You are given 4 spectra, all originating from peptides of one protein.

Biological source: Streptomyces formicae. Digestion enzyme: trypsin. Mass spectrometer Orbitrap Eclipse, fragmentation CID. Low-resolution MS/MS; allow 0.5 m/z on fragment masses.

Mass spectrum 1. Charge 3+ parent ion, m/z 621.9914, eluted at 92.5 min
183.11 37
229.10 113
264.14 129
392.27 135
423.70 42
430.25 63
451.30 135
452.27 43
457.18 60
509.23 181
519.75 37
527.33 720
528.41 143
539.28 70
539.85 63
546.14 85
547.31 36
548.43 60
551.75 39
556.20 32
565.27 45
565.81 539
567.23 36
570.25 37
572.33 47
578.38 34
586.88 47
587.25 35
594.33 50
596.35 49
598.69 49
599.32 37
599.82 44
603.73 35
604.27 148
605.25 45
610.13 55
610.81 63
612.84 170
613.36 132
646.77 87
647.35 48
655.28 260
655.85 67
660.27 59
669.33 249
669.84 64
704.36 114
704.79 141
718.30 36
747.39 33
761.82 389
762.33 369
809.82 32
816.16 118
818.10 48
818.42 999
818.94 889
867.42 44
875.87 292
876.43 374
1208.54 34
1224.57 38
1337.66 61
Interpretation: LDLDDTVEHWLPGVVR
Confidence in the match: 0.99
Fragment assignments: [(430.25, "y4"), (527.33, "y5"), (264.14, "y5(2+)"), (596.35, "y10(2+)"), (646.77, "y11(2+)"), (704.79, "y12(2+)"), (761.82, "y13(2+)"), (818.42, "y14(2+)"), (546.14, "y14(3+)"), (876.43, "y15(2+)"), (229.10, "b2"), (457.18, "b4"), (572.33, "b5"), (451.30, "b8(2+)"), (519.75, "b9(2+)"), (1224.57, "b10"), (612.84, "b10(2+)"), (1337.66, "b11"), (669.33, "b11(2+)"), (509.23, "y5-H2O"), (655.28, "b6-H2O"), (392.27, "y10-H2O(3+) or y10-NH3(3+)"), (604.27, "b10-H2O(2+) or b10-NH3(2+)"), (528.41, "y5 13C")]

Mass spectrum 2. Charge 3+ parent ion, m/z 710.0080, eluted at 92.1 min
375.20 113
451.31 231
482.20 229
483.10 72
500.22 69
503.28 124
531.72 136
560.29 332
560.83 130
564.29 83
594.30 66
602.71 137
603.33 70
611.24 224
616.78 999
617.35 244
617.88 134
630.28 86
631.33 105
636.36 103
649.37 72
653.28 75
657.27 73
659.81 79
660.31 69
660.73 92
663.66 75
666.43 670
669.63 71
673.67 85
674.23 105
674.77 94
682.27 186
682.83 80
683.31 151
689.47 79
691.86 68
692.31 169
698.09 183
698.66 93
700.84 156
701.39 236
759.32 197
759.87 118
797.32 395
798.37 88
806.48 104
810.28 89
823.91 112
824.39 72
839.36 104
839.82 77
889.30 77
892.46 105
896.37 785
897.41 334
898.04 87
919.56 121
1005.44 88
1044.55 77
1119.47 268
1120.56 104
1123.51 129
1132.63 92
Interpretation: [TMTpro]-GDWNDLGGIVDAEFC[Carbamidomethyl]R
Confidence in the match: 0.99
Fragment assignments: [(482.20, "y3"), (611.24, "y4"), (682.27, "y5"), (797.32, "y6"), (896.37, "y7"), (1123.51, "y10"), (892.46, "b5"), (1005.44, "b6"), (1119.47, "b8"), (560.29, "b8(2+)"), (616.78, "b9(2+)"), (666.43, "b10(2+)"), (759.87, "b12(2+)"), (823.91, "b13(2+)"), (594.30, "y4-NH3"), (1044.55, "b7-H2O"), (657.27, "b10-H2O(2+)"), (483.10, "y3 13C"), (798.37, "y6 13C"), (1120.56, "b8 13C")]

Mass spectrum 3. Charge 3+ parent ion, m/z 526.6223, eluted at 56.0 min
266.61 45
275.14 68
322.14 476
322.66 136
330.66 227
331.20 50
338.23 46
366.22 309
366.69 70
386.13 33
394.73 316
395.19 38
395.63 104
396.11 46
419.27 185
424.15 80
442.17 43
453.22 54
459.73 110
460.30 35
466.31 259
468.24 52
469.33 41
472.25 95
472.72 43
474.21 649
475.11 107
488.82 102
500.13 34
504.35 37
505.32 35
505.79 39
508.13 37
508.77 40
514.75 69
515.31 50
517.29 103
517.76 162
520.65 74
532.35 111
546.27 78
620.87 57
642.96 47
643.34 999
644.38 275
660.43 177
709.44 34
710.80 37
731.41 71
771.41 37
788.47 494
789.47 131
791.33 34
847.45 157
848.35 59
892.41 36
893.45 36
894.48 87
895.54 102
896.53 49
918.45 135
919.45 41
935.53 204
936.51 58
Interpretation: [TMTpro]-NLQAGFPAHRY
Confidence in the match: 0.99
Fragment assignments: [(338.23, "y2"), (546.27, "y4"), (643.34, "y5"), (322.14, "y5(2+)"), (847.45, "y7"), (918.45, "y8"), (419.27, "b1"), (532.35, "b2"), (660.43, "b3"), (330.66, "b3(2+)"), (731.41, "b4"), (366.22, "b4(2+)"), (788.47, "b5"), (394.73, "b5(2+)"), (935.53, "b6"), (468.24, "b6(2+)"), (517.29, "b7(2+)"), (620.87, "b9(2+)"), (466.31, "b10(3+)"), (504.35, "a2"), (644.38, "y5 13C"), (789.47, "b5 13C"), (848.35, "y7 13C"), (919.45, "y8 13C"), (936.51, "b6 13C")]

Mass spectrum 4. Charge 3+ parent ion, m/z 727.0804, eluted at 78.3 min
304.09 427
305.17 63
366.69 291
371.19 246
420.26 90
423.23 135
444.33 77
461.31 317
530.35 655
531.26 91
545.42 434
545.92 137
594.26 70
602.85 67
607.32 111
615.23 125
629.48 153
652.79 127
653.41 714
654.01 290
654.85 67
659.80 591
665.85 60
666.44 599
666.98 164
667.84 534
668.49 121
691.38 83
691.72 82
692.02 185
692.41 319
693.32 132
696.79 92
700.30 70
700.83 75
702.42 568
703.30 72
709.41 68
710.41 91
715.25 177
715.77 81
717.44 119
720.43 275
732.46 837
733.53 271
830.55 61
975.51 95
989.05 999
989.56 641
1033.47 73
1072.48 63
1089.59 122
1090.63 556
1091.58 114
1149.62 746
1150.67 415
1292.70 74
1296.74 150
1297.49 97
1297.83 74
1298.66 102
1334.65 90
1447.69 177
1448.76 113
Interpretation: [TMTpro]-NTSLPGTDPFLPK[TMTpro]PS
Confidence in the match: 0.99
Fragment assignments: [(732.46, "y4"), (366.69, "y4(2+)"), (423.23, "y5(2+)"), (1089.59, "y7"), (545.42, "y7(2+)"), (602.85, "y8(2+)"), (653.41, "y9(2+)"), (830.55, "y13(2+)"), (607.32, "b3"), (720.43, "b4"), (975.51, "b7"), (1090.63, "b8"), (1334.65, "b10"), (667.84, "b10(2+)"), (1447.69, "b11"), (989.05, "b13(2+)"), (702.42, "b4-H2O"), (703.30, "b4-H2O 13C"), (733.53, "y4 13C"), (1091.58, "b8 13C"), (1448.76, "b11 13C")]

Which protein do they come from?
D-alanyl-D-alanine carboxypeptidase (KY5_2683c, A0A291Q7J8).

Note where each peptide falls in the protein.
LDLDDTVEHWLPGVVR (109-124), NLQAGFPAHRY (158-168), NTSLPGTDPFLPKPS (231-245), GDWNDLGGIVDAEFCR (366-381).

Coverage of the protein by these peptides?
58 of 396 amino acid residues (15%).